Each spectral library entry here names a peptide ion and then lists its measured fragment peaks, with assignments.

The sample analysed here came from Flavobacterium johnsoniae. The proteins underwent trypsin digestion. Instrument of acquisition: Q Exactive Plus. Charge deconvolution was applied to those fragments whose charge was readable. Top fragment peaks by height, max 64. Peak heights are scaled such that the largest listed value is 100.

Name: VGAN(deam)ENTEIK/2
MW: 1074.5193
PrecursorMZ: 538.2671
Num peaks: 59
84.045 1 imm E-H2O
84.081 6 imm K-NH3
86.097 7 imm L/I
91.058 4
101.071 3
104.643 1
112.655 1
120.081 1
121.452 1
129.065 2
129.102 9 a2
130.086 3 y1-NH3
133.061 9
136.075 18
147.112 6 y1
149.044 8
157.097 26 b2
167.055 23
168.056 4
169.052 6
183.113 3
215.138 7
221.085 1
223.062 8
228.134 4 b3
239.094 7
243.133 19
245.077 2
260.195 5 y2
279.097 7
281.047 19
296.123 25
297.080 1
299.060 100
301.058 56
344.975 3
345.976 4
346.972 5
356.068 1
359.027 4
360.028 5
361.026 9
361.065 1
415.035 7
416.036 12
417.033 36
433.645 1
442.154 3
490.285 1 y4
504.107 1
505.106 4
520.863 1
589.205 2
604.329 8 y5
697.859 1
733.369 5 y6
848.397 22 y7
919.443 9
976.456 24 y9
Confidence: 0.99